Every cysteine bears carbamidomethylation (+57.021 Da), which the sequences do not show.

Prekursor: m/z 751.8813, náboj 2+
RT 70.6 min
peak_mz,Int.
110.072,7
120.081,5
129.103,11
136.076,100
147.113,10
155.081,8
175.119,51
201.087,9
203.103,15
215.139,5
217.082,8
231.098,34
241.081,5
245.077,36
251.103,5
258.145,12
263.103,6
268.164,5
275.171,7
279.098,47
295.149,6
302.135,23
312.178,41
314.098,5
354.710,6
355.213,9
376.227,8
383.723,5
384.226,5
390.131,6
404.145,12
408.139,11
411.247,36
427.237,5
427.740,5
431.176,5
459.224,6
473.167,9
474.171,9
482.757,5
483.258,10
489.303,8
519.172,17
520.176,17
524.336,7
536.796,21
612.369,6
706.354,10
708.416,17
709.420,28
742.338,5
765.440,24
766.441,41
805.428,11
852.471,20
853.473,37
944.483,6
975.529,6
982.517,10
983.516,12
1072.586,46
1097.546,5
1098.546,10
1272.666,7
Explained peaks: y_1 +K = 147.113; y_5 = 706.354; y_6 +V = 805.428; y_8 +GL = 975.529; y_9 +P = 1072.586; y_9²⁺ = 536.796; y_11 +AE = 1272.666; b_2 +TE = 231.098; b_3 +A = 302.135; b_4 +E = 431.176; y_1-H2O = 129.103; a_2 = 203.103
Candidate: TEAEPGLVICER[Deamidated]K (0.85)
Mods: citrullination on R12
Elemental formula: C63H107N17O23S
Theoretical neutral mass: 1501.7446 Da
Matched intensity: 20%
Bond coverage: 7 of 12
Protein match: Ribosome-binding protein 1 (tcc-1, Q9GRZ9)
Taxon: Caenorhabditis elegans
Measured neutral mass: 1501.748 Da

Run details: Organisms in this study: Caenorhabditis elegans and Homo sapiens. The study examines how metazoan cells clear proteins made by stop codon readthrough into the 3′UTR, involving the BAG6 chaperone complex and the ribosome collision sensor GCN1. Proteomics covers affinity pull-downs (GFP-Trap interactome and mRNA pull-down of a YFP reporter) from C. elegans and samples from human HEK293 cells. The proteins had been digested by trypsin. Tandem mass spectra were obtained on Q Exactive HF by means of HCD fragmentation.